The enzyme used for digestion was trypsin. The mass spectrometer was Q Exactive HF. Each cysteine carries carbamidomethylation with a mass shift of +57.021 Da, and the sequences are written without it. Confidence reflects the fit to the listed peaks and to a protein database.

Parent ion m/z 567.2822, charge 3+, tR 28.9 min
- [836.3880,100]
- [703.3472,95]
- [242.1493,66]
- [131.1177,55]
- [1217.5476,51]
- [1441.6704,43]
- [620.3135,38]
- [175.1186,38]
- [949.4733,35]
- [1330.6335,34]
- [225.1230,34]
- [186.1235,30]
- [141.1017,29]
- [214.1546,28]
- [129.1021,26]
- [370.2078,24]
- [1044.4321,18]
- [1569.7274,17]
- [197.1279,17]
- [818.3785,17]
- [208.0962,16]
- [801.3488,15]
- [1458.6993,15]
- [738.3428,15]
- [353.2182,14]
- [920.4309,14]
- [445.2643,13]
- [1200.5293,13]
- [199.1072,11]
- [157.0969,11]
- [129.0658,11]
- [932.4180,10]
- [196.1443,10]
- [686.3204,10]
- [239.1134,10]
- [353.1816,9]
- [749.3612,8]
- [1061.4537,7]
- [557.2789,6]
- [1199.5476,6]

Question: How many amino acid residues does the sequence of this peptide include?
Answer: It has 14 residues.

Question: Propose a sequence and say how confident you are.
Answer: {"LQQIGVENN(deam)EENRR": "98%"}

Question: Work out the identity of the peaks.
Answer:
129.1021: GV-CO internal
157.0969: GV internal
175.1186: y1
214.1546: a2
225.1230: b2-NH3
242.1493: b2
353.1816: b3-NH3
370.2078: b3
445.2643: y3
557.2789: y4-NH3
686.3204: y5-NH3
703.3472: y5
801.3488: y6-NH3
818.3785: y6
932.4180: y7
1044.4321: y8-NH3
1061.4537: y8
1199.5476: y10-H2O
1200.5293: y10-NH3
1217.5476: y10
1330.6335: y11
1441.6704: y12-NH3
1458.6993: y12
1569.7274: y13-NH3

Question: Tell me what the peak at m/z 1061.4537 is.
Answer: m/z 1061.4537 is identified as y8, representing the last 8 residues (ENNEENRR), charge 1+.

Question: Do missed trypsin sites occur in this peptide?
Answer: Missed sites: 1, after R13.

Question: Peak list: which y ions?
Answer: y1, y3, y5, y6, y7, y8, y10, y11 and y12.